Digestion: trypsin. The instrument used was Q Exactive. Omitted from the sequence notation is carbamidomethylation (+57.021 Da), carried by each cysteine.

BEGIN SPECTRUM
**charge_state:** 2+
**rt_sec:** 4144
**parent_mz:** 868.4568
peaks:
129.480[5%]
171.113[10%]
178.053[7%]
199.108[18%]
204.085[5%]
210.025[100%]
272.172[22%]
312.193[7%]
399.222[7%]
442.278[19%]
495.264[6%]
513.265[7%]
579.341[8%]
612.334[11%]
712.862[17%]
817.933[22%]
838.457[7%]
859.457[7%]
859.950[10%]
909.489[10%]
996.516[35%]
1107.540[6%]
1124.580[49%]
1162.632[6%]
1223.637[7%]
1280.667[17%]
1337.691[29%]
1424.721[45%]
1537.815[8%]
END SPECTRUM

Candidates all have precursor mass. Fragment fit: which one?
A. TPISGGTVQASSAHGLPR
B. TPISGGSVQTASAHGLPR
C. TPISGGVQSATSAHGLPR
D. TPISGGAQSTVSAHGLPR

The answer is C, TPISGGVQSATSAHGLPR. Tally of matched b and y ions: 15 for A, 16 for B, 19 for C and 15 for D.

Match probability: 0.99
Matched peaks: 171.113 a2 | 199.108 b2 | 272.172 y2 | 312.193 b3 | 399.222 b4 | 442.278 y4 | 513.265 b6 | 579.341 y5 | 612.334 b7 | 712.862 y15²⁺ | 817.933 y17²⁺ | 838.457 y8 | 859.457 precursor-H2O²⁺ | 859.950 precursor-NH3²⁺ | 909.489 y9 | 996.516 y10 | 1107.540 y11-NH3 | 1124.580 y11 | 1223.637 y12 | 1280.667 y13 | 1337.691 y14 | 1424.721 y15 | 1537.815 y16